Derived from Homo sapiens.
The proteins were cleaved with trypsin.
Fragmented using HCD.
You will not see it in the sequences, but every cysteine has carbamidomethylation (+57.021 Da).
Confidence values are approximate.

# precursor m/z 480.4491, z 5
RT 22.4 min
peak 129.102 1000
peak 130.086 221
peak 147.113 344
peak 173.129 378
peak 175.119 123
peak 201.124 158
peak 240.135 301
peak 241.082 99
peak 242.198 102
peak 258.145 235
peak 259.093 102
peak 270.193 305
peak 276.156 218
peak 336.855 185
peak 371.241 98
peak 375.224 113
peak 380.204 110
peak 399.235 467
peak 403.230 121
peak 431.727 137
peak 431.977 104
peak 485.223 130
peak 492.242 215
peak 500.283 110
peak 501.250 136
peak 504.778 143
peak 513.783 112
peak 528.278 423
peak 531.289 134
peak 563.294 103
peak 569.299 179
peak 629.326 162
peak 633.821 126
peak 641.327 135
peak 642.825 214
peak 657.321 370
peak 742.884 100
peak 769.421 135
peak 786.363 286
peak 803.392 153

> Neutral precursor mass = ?
Taking the proton mass 1.00728 off the m/z and then multiplying by 5 gives 2397.209 Da.

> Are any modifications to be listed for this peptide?
None to report.

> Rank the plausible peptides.
RLEEEEKSLEEEKKEHVEK
Reliability: 99%
Runners-up: none

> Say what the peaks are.
y1 = 147.113, y2 = 276.156, y3 = 375.224, y5 = 641.327, y6 = 769.421, y8++ = 513.783, y10++ = 642.825, y12++ = 742.884, b2 = 270.193, b3 = 399.235, b4 = 528.278, b5 = 657.321, b6 = 786.363, b8++ = 501.250, y1-H2O = 129.102, y1-NH3 = 130.086, y2-H2O = 258.145, y8-H2O++ = 504.778, y9-H2O++ = 569.299, y10-H2O++ = 633.821, b8-H2O++ = 492.242, a2 = 242.198, a3 = 371.241, a4 = 500.283, a5 = 629.326, internal SL-CO = 173.129, internal SL = 201.124, internal EE-H2O = 241.082, internal EE = 259.093

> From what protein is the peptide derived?
Dystonin (DST, Q03001), residues 1427 to 1445.

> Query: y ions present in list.
y1, y2, y3, y5, y6, y8, y10 and y12.